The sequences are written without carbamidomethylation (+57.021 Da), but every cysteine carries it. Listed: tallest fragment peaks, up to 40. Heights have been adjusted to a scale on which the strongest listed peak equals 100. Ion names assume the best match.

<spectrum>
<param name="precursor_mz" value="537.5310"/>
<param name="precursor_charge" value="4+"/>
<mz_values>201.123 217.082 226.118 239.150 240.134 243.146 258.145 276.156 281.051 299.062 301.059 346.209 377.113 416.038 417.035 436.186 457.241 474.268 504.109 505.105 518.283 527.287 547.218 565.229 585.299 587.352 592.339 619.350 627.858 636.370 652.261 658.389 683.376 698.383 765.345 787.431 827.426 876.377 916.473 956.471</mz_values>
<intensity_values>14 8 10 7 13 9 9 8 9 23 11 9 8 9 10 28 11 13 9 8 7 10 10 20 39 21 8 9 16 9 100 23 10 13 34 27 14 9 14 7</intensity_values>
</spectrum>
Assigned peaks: y2 +EK (276.156), y3 +C (436.186), y4 +E (565.229), y5 +S (652.261), y6 +L (765.345), b10++ (592.339), b11++ +A (627.858), y2-H2O (258.145), y4-H2O (547.218), y7-NH3 (876.377), b2-H2O (239.150), b2-NH3 (240.134), b9-NH3++ (527.287), b12-NH3++ (683.376), int LS (201.123), int SE (217.082), int NK (243.146), int SEC (377.113)
Best hit: QKETELNKVIAQLSECEK
Assignment confidence: fairly confident
Formula: C90H155N25O33S
Explained intensity: 51%
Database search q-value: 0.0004
Protein's organism: Homo sapiens
Precursor neutral mass: 2146.095 Da
Stretches of unproven order: Q1-I10, E17-K18

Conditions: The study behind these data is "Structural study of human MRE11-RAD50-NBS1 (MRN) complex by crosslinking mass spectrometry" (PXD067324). This sample is of Homo sapiens origin. Conditions of this sample: material: purified recombinant MRN complex with ATM and DNA; strain: Expi293F (expression host); treatment: BS3 crosslinking with 80 bp dsDNA, ATP and ATM; extract: in-gel trypsin digest. The proteins underwent trypsin digestion. Recorded on Orbitrap Exploris 480. Fragment peaks have been charge-reduced to 1+ wherever their charge could be determined.